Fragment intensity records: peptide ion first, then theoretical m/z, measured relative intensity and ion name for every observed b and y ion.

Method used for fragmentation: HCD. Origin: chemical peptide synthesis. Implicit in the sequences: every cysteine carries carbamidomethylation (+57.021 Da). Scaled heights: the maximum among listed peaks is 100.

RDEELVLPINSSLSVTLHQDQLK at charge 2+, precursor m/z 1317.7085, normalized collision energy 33
272.14 20 b2
388.26 14 y3
401.18 12 b3
503.28 17 y4
530.22 16 b4
631.34 24 y5
643.30 18 b5
742.37 55 b6
768.40 45 y6
855.46 100 b7
881.48 17 y7
982.53 21 y8
1065.59 15 b9
1066.57 17 b19 2+
1179.64 12 b10
1779.96 19 y16

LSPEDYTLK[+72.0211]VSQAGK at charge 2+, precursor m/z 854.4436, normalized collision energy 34
147.11 26 y1
201.12 16 b2
204.13 33 y2
275.17 44 y3
298.18 5 b3
403.23 19 y4
490.26 100 y5
589.33 64 y6
705.31 6 b6
754.39 28 y13 2+
789.45 54 y7
902.53 61 y8
919.44 18 b8
1003.58 68 y9
1166.64 33 y10
1281.67 52 y11
1410.71 23 y12
1507.76 14 y13

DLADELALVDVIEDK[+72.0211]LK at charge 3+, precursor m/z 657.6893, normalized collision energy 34
147.11 32 y1
229.12 77 b2
260.20 27 y2
300.16 35 b3
415.18 17 b4
460.31 40 y3
544.22 23 b5
575.34 47 y4
657.88 27 y11 2+
704.38 96 y5
728.35 54 b7
817.47 100 y6
841.43 15 b8
916.53 29 y7
1031.56 67 y8
1130.63 36 y9
1243.71 10 y10

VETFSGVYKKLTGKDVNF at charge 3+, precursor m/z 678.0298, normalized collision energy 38
166.09 41 y1
229.12 100 b2
280.13 18 y2
330.17 12 b3
379.20 4 y3
621.29 3 b6
622.32 4 y5
656.87 3 y11 2+
677.37 8 b12 2+
679.34 10 y6
769.93 8 b14 2+
778.43 8 y14 2+
780.39 15 y7
851.96 3 y15 2+
893.47 13 y8
902.49 6 y16 2+
1021.57 14 y9
1149.66 8 y10
1312.73 7 y11

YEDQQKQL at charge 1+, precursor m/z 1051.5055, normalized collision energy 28
293.11 15 b2
388.26 45 y3
408.14 9 b3
516.31 13 y4
536.20 30 b4
644.37 15 y5
664.26 65 b5
759.40 23 y6
792.35 49 b6
920.41 100 b7

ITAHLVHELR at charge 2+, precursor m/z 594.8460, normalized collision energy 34
175.12 23 y1
215.14 13 b2
288.20 50 y2
327.19 1 y5 2+
383.73 2 y6 2+
417.25 12 y3
423.24 35 b4
452.26 70 y7 2+
487.78 40 y8 2+
536.32 20 b5
538.30 39 y9 2+
554.30 57 y4
635.39 11 b6
653.37 99 y5
766.46 100 y6
772.45 4 b7
901.49 9 b8
903.52 31 y7
974.55 34 y8
1014.57 3 b9
1075.60 11 y9

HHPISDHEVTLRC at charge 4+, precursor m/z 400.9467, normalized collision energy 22
138.07 10 b2 2+
179.05 10 y1
275.13 52 b2
275.46 14 b7 3+
318.48 67 b8 3+
335.15 19 y2
351.50 38 b9 3+
385.18 10 b10 3+
412.69 38 b7 2+
442.89 90 y11 3+
448.23 33 y3
457.73 10 y7 2+
474.91 10 b12 3+
477.21 48 b8 2+
526.75 5 b9 2+
549.28 100 y4
558.76 71 y9 2+
615.30 10 y10 2+
648.35 33 y5
663.83 5 y11 2+
687.32 10 b6
777.39 10 y6

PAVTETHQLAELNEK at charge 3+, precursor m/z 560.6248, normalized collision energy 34
147.11 83 y1
169.10 100 b2
268.17 25 b3
276.16 12 y2
390.20 24 y3
432.71 12 b8 2+
489.26 11 b9 2+
503.28 22 y4
524.77 12 b10 2+
541.29 24 y9 2+
591.81 22 y10 2+
632.33 12 y5
703.36 38 y6
706.85 15 y12 2+
756.39 29 y13 2+
767.38 8 b14 2+
791.91 40 y14 2+
816.45 49 y7
944.50 26 y8
1081.56 13 y9
1182.61 10 y10

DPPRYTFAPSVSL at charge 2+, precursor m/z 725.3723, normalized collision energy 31
132.10 15 y1
213.09 9 b2
219.13 85 y2
318.20 10 y3
405.23 2 y4
439.21 8 b7 2+
466.24 2 b4
474.73 51 b8 2+
502.29 58 y5
523.26 16 b9 2+
566.77 14 b10 2+
573.32 10 y6
616.31 4 b11 2+
629.30 2 b5
659.82 7 b12 2+
667.86 3 y12 2+
730.35 7 b6
877.42 21 b7
948.46 100 b8
1132.54 23 b10
1231.61 21 b11
1237.66 8 y11

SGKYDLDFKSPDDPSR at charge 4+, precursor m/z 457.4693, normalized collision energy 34
137.08 1 b3 2+
145.06 4 b2
175.12 35 y1
180.11 18 y3 2+
237.62 1 y4 2+
262.15 26 y2
273.16 6 b3
276.13 6 b5 2+
343.66 4 y6 2+
359.20 100 y3
387.17 1 y7 2+
390.18 2 b7 2+
436.22 9 b4
451.22 5 y8 2+
474.23 14 y4
551.25 36 b5
571.28 4 b10 2+
582.27 2 y10 2+
589.26 5 y5
664.33 7 b6
677.32 1 b12 2+
686.31 23 y6
773.34 27 y7
779.36 5 b7
783.36 3 b14 2+
901.44 3 y8
926.43 3 b8
1054.52 2 b9

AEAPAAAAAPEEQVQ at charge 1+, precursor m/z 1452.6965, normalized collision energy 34
147.08 26 y1
201.09 10 b2
246.14 23 y2
272.12 24 b3
369.18 19 b4
374.20 12 y3
440.21 36 b5
503.25 7 y4
511.25 48 b6
582.29 64 b7
632.29 1 y5
653.33 73 b8
724.36 28 b9
729.34 100 y6
800.38 22 y7
821.42 1 b10
1079.50 1 b12
1181.58 3 y12

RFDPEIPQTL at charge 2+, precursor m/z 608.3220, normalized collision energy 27
132.10 6 y1
233.15 23 y2
361.21 2 y3
379.70 2 b6 2+
428.22 2 b7 2+
458.26 23 y4
492.25 4 b8 2+
542.77 16 b9 2+
758.38 100 b6
855.44 3 b7
983.49 40 b8
1084.54 6 b9

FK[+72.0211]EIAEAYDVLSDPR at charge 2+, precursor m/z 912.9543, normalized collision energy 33
175.12 8 y1
272.17 100 y2
348.19 24 b2
387.20 1 y3
474.23 1 y4
477.23 26 b3
587.31 3 y5
590.32 3 b4
661.36 1 b5
686.38 6 y6
790.40 1 b6
801.41 4 y7
861.44 1 b7
964.47 6 y8
1035.51 9 y9
1164.55 8 y10
1235.59 15 y11
1348.67 7 y12
1477.72 9 y13